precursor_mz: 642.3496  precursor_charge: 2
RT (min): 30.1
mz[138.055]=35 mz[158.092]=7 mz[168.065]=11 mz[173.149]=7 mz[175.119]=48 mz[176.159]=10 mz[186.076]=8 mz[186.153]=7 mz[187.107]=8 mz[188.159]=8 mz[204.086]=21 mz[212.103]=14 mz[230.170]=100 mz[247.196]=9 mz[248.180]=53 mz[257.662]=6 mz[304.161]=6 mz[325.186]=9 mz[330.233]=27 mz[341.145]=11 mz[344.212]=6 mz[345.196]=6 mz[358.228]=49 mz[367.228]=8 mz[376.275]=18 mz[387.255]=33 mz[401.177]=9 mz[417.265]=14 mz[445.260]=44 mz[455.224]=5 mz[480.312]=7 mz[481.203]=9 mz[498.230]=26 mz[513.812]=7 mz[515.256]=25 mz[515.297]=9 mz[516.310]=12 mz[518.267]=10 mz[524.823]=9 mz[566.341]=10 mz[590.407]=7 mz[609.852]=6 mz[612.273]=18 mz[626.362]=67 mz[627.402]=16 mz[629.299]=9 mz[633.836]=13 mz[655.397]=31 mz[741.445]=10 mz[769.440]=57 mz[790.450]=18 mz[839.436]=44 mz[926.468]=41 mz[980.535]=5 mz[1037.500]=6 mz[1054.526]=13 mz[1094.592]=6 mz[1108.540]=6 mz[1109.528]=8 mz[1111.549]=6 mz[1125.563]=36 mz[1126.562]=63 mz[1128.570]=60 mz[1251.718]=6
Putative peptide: (tmt)-QSPINPNER (0.99)
Monoisotopic mass: 1282.6833 Da; Precursor mass error: +1.1 ppm; Matched intensity: 49%; Cleavages seen: 6 of 8; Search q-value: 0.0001; From protein: Acyl-coenzyme A oxidase (Acox57D-p, Q7K0I0); Location: 329-337; Protein's organism: Drosophila melanogaster; Observed mass: 1282.685 Da; Order not fixed by the main ion series: P3-I4, P6-N7
Assigned peaks:
ion	m/z
y1	175.119
y2	304.161
y4	515.256
y5	629.299
y7	839.436
y8	926.468
b1	358.228
b2	445.260
b4	655.397
b5	769.440
b7	980.535
y1-17	158.092
y3-17	401.177
y4-17	498.230
y5-17	612.273
y8-17^2	455.224
a1	330.233
a2	417.265
a4	627.402
a5	741.445
p-17^2	633.836
int. PIN	325.186
int. PNE	341.145
whole tag	230.170

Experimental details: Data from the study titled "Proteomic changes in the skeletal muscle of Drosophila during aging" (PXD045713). Organism of origin: Drosophila melanogaster. Recorded for this sample: run type: fraction series; strain: w1118; material: thorax (skeletal muscle), male; mixed conditions: age 1 week and 8 weeks; fraction: 6. Digestion protease: trypsin. Peptides were fragmented with HCD and the spectra were recorded on Orbitrap Fusion.